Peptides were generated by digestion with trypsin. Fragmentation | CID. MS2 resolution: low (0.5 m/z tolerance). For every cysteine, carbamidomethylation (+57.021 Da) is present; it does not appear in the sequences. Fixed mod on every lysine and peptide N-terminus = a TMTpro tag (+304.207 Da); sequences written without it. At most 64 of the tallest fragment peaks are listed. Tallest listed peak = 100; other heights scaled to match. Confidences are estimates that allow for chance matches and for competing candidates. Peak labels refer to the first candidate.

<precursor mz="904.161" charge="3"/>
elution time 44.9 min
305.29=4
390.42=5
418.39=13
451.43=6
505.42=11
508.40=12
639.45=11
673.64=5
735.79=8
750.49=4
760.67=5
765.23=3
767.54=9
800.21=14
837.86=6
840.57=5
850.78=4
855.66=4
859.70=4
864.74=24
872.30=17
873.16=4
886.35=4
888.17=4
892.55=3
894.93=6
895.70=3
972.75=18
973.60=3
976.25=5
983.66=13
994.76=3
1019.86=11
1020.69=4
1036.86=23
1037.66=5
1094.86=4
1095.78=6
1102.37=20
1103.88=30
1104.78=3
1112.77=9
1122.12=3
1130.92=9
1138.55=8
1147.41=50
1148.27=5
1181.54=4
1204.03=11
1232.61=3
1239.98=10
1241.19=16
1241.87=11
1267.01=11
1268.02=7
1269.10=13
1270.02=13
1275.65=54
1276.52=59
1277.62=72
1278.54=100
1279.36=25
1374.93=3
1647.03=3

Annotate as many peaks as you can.
- 451.43: y1 +K
- 508.40: y2 +G
- 639.45: y3 +M
- 767.54: y4 +Q
- 983.66: y6 +SE
- 1112.77: y7 +E
- 1241.87: y8 +E
- 976.25: y11²⁺ +YNK
- 1019.86: y12²⁺ +S
- 1103.88: y14²⁺ +PA
- 1147.41: y15²⁺ +S
- 418.39: b1 +I
- 505.42: b2 +S
- 673.64: b4 +PA
- 760.67: b5 +S
- 1037.66: b7 +YN
- 800.21: b9²⁺ +KE
- 864.74: b10²⁺ +E
- 972.75: b12²⁺ +SE
- 1036.86: b13²⁺ +Q
- 1102.37: b14²⁺ +M
- 1130.92: b15²⁺ +G
- 750.49: y4-NH3
- 855.66: b10-H2O²⁺
- 390.42: a1

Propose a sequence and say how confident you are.
* ISPASYNKEESEQMGK (99%)

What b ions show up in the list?
b1, b2, b4, b5, b7, b9, b10, b12, b13, b14 and b15.

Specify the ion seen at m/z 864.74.
The ion observed at m/z 864.74 is b10²⁺. It represents the first 10 residues (ISPASYNKEE), charge 2+.

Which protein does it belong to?
Probable helicase senataxin (SETX, Q7Z333), residues 614 to 629.